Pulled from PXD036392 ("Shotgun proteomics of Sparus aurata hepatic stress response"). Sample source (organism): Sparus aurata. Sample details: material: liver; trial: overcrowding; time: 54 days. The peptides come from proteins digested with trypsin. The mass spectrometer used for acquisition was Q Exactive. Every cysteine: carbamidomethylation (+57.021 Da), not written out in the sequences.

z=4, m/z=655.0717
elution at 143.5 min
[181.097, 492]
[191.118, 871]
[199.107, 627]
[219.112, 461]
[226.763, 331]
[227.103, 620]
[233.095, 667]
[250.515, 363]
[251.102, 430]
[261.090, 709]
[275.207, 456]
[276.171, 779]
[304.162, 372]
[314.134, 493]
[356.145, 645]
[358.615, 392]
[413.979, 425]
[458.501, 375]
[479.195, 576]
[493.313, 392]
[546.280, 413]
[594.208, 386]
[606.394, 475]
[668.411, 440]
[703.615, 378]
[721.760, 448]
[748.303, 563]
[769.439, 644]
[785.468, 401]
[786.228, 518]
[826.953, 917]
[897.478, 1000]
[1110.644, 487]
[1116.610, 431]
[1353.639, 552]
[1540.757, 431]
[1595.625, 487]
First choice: FAMEPEEMDSDVLRDFVIAFKK
Confidence: 0.90
Mods: none
Formula: C118H181N27O36S2
Calculated mass: 2616.2604 Da
Precursor error: -1.0 ppm
Share of listed intensity explained: 30%
Bond coverage: 8 of 21
Source protein: Protein disulfide-isomerase A4 (PDIA4, A0A671WKI0)
Protein positions: 481-502
Precursor neutral mass: 2616.258 Da
Order not fixed by the main ion series: F1-A2, M3-E4, P5-M8, S10-D11, V12-V17, A19-F20
Peak labels: [(191.118, "a2"), (219.112, "b2"), (275.207, "y2"), (356.145, "internal EPE"), (479.195, "b4"), (493.313, "y4"), (606.394, "y5"), (668.411, "y11^2"), (769.439, "y13^2"), (826.953, "y14^2")]